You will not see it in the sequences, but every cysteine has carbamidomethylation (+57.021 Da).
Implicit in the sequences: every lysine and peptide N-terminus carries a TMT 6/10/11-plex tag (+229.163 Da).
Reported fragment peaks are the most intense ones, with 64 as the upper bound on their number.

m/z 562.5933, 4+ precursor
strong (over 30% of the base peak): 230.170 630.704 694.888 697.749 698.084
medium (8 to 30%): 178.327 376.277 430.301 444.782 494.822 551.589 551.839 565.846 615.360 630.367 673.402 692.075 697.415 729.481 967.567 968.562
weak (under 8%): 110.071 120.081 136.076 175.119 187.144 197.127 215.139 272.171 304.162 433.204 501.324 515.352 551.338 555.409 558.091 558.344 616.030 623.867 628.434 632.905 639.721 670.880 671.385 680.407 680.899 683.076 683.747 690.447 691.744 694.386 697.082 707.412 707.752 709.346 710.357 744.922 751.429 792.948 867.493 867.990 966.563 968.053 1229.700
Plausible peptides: {"TAKELEEEITLRK": "99%"}
Modifications: only the fixed ones
Formula: C91[13C]12H178N21[15N]3O30
Theoretical neutral mass: 2246.3454 Da
Error: -0.6 ppm
Intensity explained: 35%
Bonds covered: 9 of 12
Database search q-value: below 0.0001
Organism: Homo sapiens
Observed mass: 2246.344 Da
Peak assignments: 376.277: y1, 430.301: y5^2, 494.822: y6^2, 623.867: y8^2, 680.407: y9^2, 744.922: y10^2, 639.721: y12^3, 444.782: b4^2, 501.324: b5^2, 565.846: b6^2, 630.367: b7^2, 694.888: b8^2, 751.429: b9^2, 515.352: y2-17, 628.434: y3-17, 729.481: y4-17, 1229.700: y8-17, 792.948: b10-18^2, 558.091: precursor-18^4, 558.344: int AKE, 230.170: whole tag

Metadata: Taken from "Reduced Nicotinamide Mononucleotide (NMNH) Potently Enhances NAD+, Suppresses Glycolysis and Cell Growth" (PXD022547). Taxonomy: Homo sapiens. The protease used was trypsin. Fragmentation by HCD; spectra measured on Orbitrap Fusion Lumos.